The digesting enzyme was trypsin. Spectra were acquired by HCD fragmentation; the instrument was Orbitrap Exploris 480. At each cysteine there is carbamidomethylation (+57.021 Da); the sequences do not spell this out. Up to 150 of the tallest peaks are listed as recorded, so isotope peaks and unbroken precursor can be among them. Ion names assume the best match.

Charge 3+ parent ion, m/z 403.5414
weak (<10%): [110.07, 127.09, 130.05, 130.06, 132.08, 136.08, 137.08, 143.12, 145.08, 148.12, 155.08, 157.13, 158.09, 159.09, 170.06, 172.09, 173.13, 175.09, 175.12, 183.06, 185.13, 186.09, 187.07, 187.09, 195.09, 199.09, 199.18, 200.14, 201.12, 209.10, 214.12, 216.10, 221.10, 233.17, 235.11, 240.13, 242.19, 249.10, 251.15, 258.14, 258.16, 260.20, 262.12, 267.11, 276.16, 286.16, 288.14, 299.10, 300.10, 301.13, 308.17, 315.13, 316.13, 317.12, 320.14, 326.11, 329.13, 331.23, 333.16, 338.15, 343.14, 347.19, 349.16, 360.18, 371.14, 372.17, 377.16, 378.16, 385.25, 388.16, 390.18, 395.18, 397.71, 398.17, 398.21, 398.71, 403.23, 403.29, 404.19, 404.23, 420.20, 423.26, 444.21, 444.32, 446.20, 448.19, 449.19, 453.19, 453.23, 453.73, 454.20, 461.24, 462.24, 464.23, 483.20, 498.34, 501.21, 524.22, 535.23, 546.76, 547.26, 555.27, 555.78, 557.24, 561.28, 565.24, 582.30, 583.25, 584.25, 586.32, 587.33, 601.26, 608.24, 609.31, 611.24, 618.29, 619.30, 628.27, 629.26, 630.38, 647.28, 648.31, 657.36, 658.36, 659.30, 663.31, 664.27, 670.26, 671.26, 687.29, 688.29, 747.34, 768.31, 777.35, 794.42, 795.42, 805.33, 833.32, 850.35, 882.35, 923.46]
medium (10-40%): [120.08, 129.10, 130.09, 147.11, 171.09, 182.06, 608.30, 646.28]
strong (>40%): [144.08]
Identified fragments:
110.07 Imm-H
129.10 y1-H2O
130.09 y1-NH3
136.08 Imm-Y
137.08 Imm-Y isotope
147.11 y1
148.12 y1 isotope
159.09 Imm-W
242.19 y2-H2O
258.16 a2
260.20 y2
286.16 b2
320.14 internal EHA-H2O
338.15 internal EHA
372.17 internal HAY
397.71 y6^2
398.17 internal AYY
398.21 y6^2 isotope
398.71 y6^2 2nd isotope
423.26 y3
453.23 y7-H2O^2
453.73 y7-H2O^2 isotope
501.21 internal EHAY
524.22 internal WEHA
535.23 internal HAYY
546.76 y8-NH3^2
547.26 y8-NH3^2 isotope
555.27 y8^2
555.78 y8^2 isotope
586.32 y4
587.33 y4 isotope
657.36 y5
658.36 y5 isotope
794.42 y6
795.42 y6 isotope
923.46 y7
ID: VWEHAYYLK
Estimated probability: 0.99
Theoretical neutral mass: 1207.6026 Da; Share of listed intensity explained: 26%; Neutral mass: 1207.602 Da; Specificity: one end was not made by the enzyme; Residues the ladder does not order: none